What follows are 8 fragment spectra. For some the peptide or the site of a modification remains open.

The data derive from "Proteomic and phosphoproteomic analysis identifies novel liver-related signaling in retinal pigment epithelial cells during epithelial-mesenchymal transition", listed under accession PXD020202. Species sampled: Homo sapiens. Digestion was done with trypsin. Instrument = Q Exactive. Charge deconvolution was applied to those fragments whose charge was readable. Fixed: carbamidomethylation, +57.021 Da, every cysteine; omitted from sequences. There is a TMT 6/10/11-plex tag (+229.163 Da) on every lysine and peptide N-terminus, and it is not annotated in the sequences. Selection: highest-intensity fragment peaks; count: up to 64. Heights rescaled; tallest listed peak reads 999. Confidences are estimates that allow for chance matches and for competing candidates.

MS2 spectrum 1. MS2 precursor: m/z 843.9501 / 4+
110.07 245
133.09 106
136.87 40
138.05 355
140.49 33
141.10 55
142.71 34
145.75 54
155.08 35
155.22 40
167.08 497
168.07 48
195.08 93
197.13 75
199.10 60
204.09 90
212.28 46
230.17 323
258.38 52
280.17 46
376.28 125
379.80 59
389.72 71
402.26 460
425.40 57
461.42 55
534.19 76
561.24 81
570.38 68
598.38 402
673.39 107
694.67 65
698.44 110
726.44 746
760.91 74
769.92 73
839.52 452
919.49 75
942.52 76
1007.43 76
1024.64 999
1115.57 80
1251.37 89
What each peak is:
| m/z | ion |
|---|---|
| 110.07 | imm H |
| 197.13 | int PV |
| 230.17 | whole tag |
| 376.28 | y1 |
| 402.26 | b2 |
| 570.38 | a4 |
| 598.38 | b4 |
| 673.39 | y10^2 |
| 698.44 | a5 |
| 726.44 | b5 |
| 839.52 | b6 |
| 1024.64 | y7 |
Best hit: ATPVQLPS[Phospho]PPCTSSPVVPSHPPVQQVK
Chance of being right: 60%
Next best: ATPVQLPSPPCTSS[Phospho]PVVPSHPPVQQVK - 20%; ATPVQLPSPPCTS[Phospho]SPVVPSHPPVQQVK - 5%; something unlisted - 15%

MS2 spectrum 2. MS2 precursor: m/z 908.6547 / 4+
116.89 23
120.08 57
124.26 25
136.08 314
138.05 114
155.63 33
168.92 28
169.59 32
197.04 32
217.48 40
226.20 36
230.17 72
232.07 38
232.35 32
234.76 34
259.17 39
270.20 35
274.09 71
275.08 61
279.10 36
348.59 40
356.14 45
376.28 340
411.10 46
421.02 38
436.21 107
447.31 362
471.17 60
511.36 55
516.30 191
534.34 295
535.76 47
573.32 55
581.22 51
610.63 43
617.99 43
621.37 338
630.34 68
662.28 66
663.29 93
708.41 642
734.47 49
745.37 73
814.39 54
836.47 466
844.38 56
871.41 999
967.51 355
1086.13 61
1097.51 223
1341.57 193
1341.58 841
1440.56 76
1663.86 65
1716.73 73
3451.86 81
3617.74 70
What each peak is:
| m/z | ion |
|---|---|
| 120.08 | imm F |
| 136.08 | imm Y |
| 230.17 | whole tag |
| 232.07 | int AC |
| 259.17 | y3-NH3^2 |
| 275.08 | int CN |
| 279.10 | int DY |
| 356.14 | int PEE |
| 376.28 | y1 |
| 447.31 | y2 |
| 471.17 | int PEED |
| 516.30 | b4 |
| 534.34 | y3 |
| 573.32 | b5 |
| 621.37 | y4 |
| 630.34 | b6 |
| 708.41 | y5 |
| 745.37 | b7 |
| 814.39 | b8-H3PO4 |
| 836.47 | y6 |
| 871.41 | b9-H3PO4 |
| 967.51 | y7 |
| 1097.51 | b11-H3PO4 |
| 1341.58 | b13-H3PO4 |
Best hit: GTGAGGDS[Phospho]GPEEDYLSLGAEACNFMQSSSAK
Chance of being right: 99%

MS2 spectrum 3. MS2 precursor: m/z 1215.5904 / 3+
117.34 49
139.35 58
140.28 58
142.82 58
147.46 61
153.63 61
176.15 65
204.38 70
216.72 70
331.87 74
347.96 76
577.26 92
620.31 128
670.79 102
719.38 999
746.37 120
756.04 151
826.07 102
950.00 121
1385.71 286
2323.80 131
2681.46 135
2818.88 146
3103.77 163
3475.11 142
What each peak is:
| m/z | ion |
|---|---|
| 620.31 | b3 |
| 719.38 | b4 |
| 1385.71 | y12 |
Best hit: VCMVPMETSNLYLFDETPVCIETETAPLR
Chance of being right: 60%
Next best: something unlisted - 40%

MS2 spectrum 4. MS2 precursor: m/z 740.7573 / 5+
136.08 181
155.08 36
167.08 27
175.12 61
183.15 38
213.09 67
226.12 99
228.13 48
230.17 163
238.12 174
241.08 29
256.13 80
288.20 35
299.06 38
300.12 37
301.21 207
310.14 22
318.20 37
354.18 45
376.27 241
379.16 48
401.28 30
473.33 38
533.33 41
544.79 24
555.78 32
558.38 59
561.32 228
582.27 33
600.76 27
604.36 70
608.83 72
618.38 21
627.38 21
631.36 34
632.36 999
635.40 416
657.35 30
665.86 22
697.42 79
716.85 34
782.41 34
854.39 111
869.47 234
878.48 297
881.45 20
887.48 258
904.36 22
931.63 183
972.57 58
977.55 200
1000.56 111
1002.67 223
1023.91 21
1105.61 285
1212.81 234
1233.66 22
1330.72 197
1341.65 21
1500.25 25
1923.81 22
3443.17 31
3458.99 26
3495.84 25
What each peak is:
| m/z | ion |
|---|---|
| 136.08 | imm Y |
| 155.08 | int PG |
| 175.12 | y1 |
| 213.09 | int PD |
| 226.12 | int PQ |
| 228.13 | int QV |
| 230.17 | whole tag |
| 238.12 | int PGT-H2O |
| 256.13 | int PGT |
| 288.20 | y2 |
| 300.12 | int PDS |
| 301.21 | b1 |
| 310.14 | int PPD |
| 318.20 | y5^2 |
| 354.18 | int PQQ |
| 401.28 | y3 |
| 533.33 | a3 |
| 544.79 | y9-NH3^2 |
| 561.32 | b3 |
| 604.36 | a4 |
| 608.83 | y10-NH3^2 |
| 632.36 | b4 |
| 635.40 | y5 |
| 657.35 | y11-NH3^2 |
| 665.86 | y11^2 |
| 869.47 | b7-H2O |
| 878.48 | y7 |
| 887.48 | b7 |
| 972.57 | a8 |
| 977.55 | y8 |
| 1000.56 | b8 |
| 1105.61 | y9 |
| 1233.66 | y10 |
| 1330.72 | y11 |
Best hit: APYAPGTLPDS[Phospho]PPDSGSEAYSPQQVNEPHLLR
Chance of being right: 35%
Next best: APYAPGTLPDSPPDSGSEAYS[Phospho]PQQVNEPHLLR - 30%; APYAPGTLPDSPPDSGSEAY[Phospho]SPQQVNEPHLLR - 5%; APYAPGTLPDSPPDS[Phospho]GSEAYSPQQVNEPHLLR - 5%; something unlisted - 25%

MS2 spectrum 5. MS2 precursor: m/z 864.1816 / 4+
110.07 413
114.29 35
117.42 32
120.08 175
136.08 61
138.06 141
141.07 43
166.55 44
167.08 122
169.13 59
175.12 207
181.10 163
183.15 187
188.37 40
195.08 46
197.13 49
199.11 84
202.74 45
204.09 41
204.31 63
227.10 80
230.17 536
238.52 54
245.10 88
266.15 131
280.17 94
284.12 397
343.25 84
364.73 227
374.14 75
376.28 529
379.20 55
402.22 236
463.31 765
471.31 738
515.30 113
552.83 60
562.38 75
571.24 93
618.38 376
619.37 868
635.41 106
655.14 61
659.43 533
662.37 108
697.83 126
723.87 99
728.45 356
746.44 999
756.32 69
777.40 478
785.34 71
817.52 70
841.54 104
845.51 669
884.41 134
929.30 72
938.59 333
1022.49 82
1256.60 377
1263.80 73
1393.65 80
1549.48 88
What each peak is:
| m/z | ion |
|---|---|
| 110.07 | imm H |
| 120.08 | imm F |
| 230.17 | whole tag |
| 364.73 | y5-H3PO4^2 |
| 376.28 | y1 |
| 402.22 | b2 |
| 463.31 | y2 |
| 515.30 | b3 |
| 562.38 | y3 |
| 571.24 | int PPSSSD |
| 659.43 | y4 |
| 662.37 | b4 |
| 728.45 | y5-H3PO4 |
| 777.40 | b5 |
| 841.54 | y6-H3PO4 |
| 938.59 | y7-H3PO4 |
| 1022.49 | b8 |
| 1256.60 | b10 |
| 1393.65 | b11 |
Best hit: GDIFDGTSFSHLPPSSSDGQGVPLS[Phospho]PVSK
Chance of being right: 99%

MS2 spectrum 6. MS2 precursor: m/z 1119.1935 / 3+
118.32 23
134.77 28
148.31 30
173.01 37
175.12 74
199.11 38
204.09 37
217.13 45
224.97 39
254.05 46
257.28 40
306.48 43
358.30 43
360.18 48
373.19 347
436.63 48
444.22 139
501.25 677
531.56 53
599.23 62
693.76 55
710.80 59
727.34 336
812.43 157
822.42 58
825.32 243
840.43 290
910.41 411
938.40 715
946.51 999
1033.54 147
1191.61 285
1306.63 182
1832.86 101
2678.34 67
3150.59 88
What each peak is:
| m/z | ion |
|---|---|
| 175.12 | y1 |
| 373.19 | int PFQ |
| 444.22 | int PFQA |
| 501.25 | b3-H3PO4 |
| 599.23 | b3 |
| 727.34 | b5-H3PO4 |
| 825.32 | b5 |
| 840.43 | b6-H3PO4 |
| 910.41 | a6 |
| 938.40 | b6 |
| 946.51 | y9 |
| 1033.54 | y10 |
| 1191.61 | y12 |
| 1306.63 | y13 |
| 1832.86 | y19 |
Best hit: SDS[Phospho]PEIPFQAAAGPSDGLDASSPGNSFVGLR
Chance of being right: 80%
Next best: S[Phospho]DSPEIPFQAAAGPSDGLDASSPGNSFVGLR - 5%

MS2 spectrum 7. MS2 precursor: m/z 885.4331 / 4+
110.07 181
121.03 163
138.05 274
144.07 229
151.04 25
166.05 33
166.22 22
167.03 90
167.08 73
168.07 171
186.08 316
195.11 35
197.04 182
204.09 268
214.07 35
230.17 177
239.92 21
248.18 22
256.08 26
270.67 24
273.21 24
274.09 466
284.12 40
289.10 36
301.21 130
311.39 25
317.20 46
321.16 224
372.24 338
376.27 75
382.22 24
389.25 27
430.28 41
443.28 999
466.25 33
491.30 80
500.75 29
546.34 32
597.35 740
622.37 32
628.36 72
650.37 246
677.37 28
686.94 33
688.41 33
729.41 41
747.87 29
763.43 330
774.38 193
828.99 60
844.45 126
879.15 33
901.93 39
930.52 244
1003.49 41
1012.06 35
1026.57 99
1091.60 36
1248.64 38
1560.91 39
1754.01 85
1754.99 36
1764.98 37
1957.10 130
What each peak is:
| m/z | ion |
|---|---|
| 110.07 | imm H |
| 230.17 | whole tag |
| 317.20 | b1 |
| 376.27 | y1 |
| 430.28 | b2 |
| 466.25 | b7^2 |
| 491.30 | y2 |
| 500.75 | b8-H3PO4^2 |
| 622.37 | a4 |
| 628.36 | y3 |
| 650.37 | b4 |
| 729.41 | y4 |
| 844.45 | b6 |
| 1026.57 | y7 |
Best hit: SLGYHGSS[Phospho]YSPEGVEPVSPVSSPSLTHDK
Chance of being right: 25%
Next best: SLGYHGSSY[Phospho]SPEGVEPVSPVSSPSLTHDK - 20%; SLGYHGSSYSPEGVEPVS[Phospho]PVSSPSLTHDK - 15%; SLGYHGSSYS[Phospho]PEGVEPVSPVSSPSLTHDK - 10%; something unlisted - 30%

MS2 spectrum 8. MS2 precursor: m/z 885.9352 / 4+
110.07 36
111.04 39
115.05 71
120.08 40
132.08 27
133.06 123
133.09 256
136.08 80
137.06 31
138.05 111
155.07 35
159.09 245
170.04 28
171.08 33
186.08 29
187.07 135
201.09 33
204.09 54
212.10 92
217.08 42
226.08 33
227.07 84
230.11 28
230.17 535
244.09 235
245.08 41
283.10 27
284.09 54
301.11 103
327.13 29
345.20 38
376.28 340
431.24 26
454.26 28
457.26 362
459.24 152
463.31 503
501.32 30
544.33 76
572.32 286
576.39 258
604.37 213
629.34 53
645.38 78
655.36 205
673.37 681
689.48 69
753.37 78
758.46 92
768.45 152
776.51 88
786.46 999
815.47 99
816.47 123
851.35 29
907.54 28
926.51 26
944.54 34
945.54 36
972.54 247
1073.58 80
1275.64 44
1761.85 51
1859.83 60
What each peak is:
| m/z | ion |
|---|---|
| 230.17 | whole tag |
| 376.28 | y1 |
| 457.26 | b3-H2O |
| 463.31 | y2 |
| 544.33 | a4 |
| 572.32 | b4 |
| 576.39 | y3 |
| 645.38 | a5 |
| 655.36 | b5-H2O |
| 673.37 | b5 |
| 689.48 | y4 |
| 776.51 | y5 |
| 907.54 | y6 |
| 1761.85 | y14 |
Best hit: SGTPTQDEMMDKPTSSS[Phospho]VDTMSLLSK
Chance of being right: 45%
Next best: SGTPTQDEMMDKPTSSSVDT[Phospho]MSLLSK - 25%; SGT[Phospho]PTQDEMMDKPTSSSVDTMSLLSK - 5%; something unlisted - 25%